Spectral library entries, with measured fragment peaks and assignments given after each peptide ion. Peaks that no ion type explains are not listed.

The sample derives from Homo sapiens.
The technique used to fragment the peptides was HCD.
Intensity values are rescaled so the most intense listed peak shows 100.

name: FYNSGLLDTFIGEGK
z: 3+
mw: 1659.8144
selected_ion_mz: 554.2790
productMz: [102.055, 120.081, 129.102, 130.086, 136.075, 147.112, 159.076, 186.123, 187.072, 201.123, 202.082, 204.134, 221.128, 229.117, 249.123, 258.144, 259.102, 283.143, 311.139, 315.167, 372.187, 390.198, 425.182, 485.270, 503.282, 569.234, 650.348, 654.323, 664.310, 665.294, 682.316, 751.396, 778.373, 848.412, 866.428, 961.494, 979.500]
h: [12, 100, 19, 5, 52, 17, 4, 10, 7, 11, 11, 47, 12, 14, 5, 4, 12, 27, 11, 8, 5, 66, 5, 9, 61, 4, 30, 9, 4, 10, 12, 30, 5, 13, 27, 7, 5]
assignment: ["immonium E", "immonium F", "y1-H2O", "y1-NH3", "immonium Y", "y1", "int(GE-CO)", "y2-H2O", "int(GE)", "int(LD-CO)", "int(NS)", "y2", "int(TF-CO)", "int(LD)", "int(TF)", "int(SGL)", "int(NSG)", "a2", "b2", "y3-H2O", "y4-H2O", "y4", "b3", "y5-H2O", "y5", "b5", "y6", "a6", "b6-H2O", "b6-NH3", "b6", "y7", "b7-NH3", "y8-H2O", "y8", "y9-H2O", "y9"]
P(correct): 0.99

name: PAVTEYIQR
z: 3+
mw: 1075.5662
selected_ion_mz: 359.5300
productMz: [112.089, 136.078, 141.104, 157.111, 158.095, 169.100, 175.122, 183.115, 201.127, 213.090, 231.101, 240.174, 242.153, 268.169, 285.171, 286.155, 303.182, 312.160, 330.173, 341.224, 351.208, 369.219, 394.167, 399.241, 416.268, 470.268, 480.252, 498.263, 579.333, 633.334, 643.318, 661.328, 690.368]
h: [2, 100, 14, 3, 4, 49, 31, 3, 4, 2, 5, 5, 4, 26, 6, 26, 92, 2, 3, 2, 25, 13, 3, 4, 71, 5, 11, 16, 23, 3, 3, 4, 2]
assignment: ["immonium R-NH3", "immonium Y", "a2", "y1-H2O", "y1-NH3", "b2", "y1", "int(VT-H2O)", "int(VT)", "int(TE-H2O)", "int(TE)", "a3", "int(IQ)", "b3", "y2-H2O", "y2-NH3", "y2", "int(VTE-H2O)", "int(VTE)", "a4", "b4-H2O", "b4", "int(TEY)", "y3-NH3", "y3", "a5", "b5-H2O", "b5", "y4", "a6", "b6-H2O", "b6", "y5-H2O"]
P(correct): 0.90

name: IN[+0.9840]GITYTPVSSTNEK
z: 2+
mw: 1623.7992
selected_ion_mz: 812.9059
productMz: [129.102, 130.086, 136.075, 147.112, 197.128, 215.137, 258.143, 286.140, 371.229, 387.188, 390.196, 399.223, 474.227, 482.256, 491.243, 578.280, 665.311, 746.361, 764.371, 843.419, 844.400, 861.431, 944.471, 962.482, 1125.543, 1208.562, 1226.596, 1511.708]
h: [20, 3, 3, 9, 3, 6, 16, 28, 28, 10, 6, 3, 6, 8, 6, 11, 24, 8, 6, 11, 6, 100, 4, 56, 37, 7, 58, 9]
assignment: ["y1-H2O", "y1-NH3", "immonium Y", "y1", "int(PV)", "int(IT)", "a3", "b3", "a4", "int(N[+0.9840]GIT)", "y3", "b4", "y4-NH3", "b5-H2O", "y4", "y5", "y6", "b7-H2O", "b7", "b8-H2O", "b8-NH3", "b8", "y9-H2O", "y9", "y10", "y11-H2O", "y11", "y14"]
P(correct): 0.99

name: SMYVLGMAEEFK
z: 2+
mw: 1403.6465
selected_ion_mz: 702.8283
productMz: [102.055, 104.053, 120.081, 129.102, 130.086, 136.075, 147.112, 185.165, 191.084, 201.087, 213.160, 219.079, 235.143, 263.138, 294.180, 364.130, 382.142, 405.211, 423.221, 453.214, 481.209, 552.269, 623.306, 754.340, 811.361, 924.447, 1023.520, 1186.585]
h: [11, 13, 31, 20, 16, 100, 33, 16, 50, 6, 12, 59, 40, 21, 19, 4, 80, 12, 13, 7, 24, 12, 17, 17, 97, 88, 36, 24]
assignment: ["immonium E", "immonium M", "immonium F", "y1-H2O", "y1-NH3", "immonium Y", "y1", "int(VL-CO)", "a2", "int(AE)", "int(VL)", "b2", "int(YV-CO)", "int(YV)", "y2", "b3-H2O", "b3", "y3-H2O", "y3", "a4", "b4", "y4", "y5", "y6", "y7", "y8", "y9", "y10"]
P(correct): 0.99

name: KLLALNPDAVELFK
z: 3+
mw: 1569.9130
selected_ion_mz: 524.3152
productMz: [120.082, 129.103, 130.087, 147.113, 171.114, 185.093, 185.129, 213.088, 228.135, 229.119, 242.188, 243.136, 276.172, 284.126, 294.182, 298.214, 299.173, 300.156, 327.276, 337.260, 342.204, 355.272, 383.195, 398.315, 407.267, 409.286, 412.257, 413.243, 415.184, 426.309, 450.747, 459.752, 511.399, 512.239, 518.297, 536.311, 539.394, 625.323, 635.377, 636.410, 653.437, 706.417, 803.435, 821.444, 865.521, 900.489, 918.498, 936.550]
h: [11, 25, 9, 21, 5, 11, 7, 46, 8, 7, 5, 6, 5, 16, 31, 12, 8, 12, 5, 10, 6, 16, 6, 6, 24, 6, 6, 7, 6, 72, 13, 100, 16, 8, 11, 45, 72, 10, 29, 44, 38, 77, 6, 62, 7, 14, 60, 6]
assignment: ["immonium F", "y1-H2O", "y1-NH3", "y1", "int(AV)", "int(PD-CO)", "int(LA)", "int(PD)", "int(LN)", "int(VE)", "b2", "int(EL)", "y2-H2O", "int(PDA)", "y2", "int(LLA)", "int(ALN)", "int(AVE)", "a3", "b3-H2O", "int(VEL)", "b3", "int(PDAV)", "a4", "y3", "b4-NH3", "int(LALN)", "int(AVEL)", "int(DAVE)", "b4", "y8-H2O^2+", "y8^2+", "a5", "int(PDAVE)", "y4-H2O", "y4", "b5", "int(PDAVEL)", "y5", "b6-NH3", "b6", "y6", "y7-H2O", "y7", "b8", "y8-H2O", "y8", "b9"]
P(correct): 0.99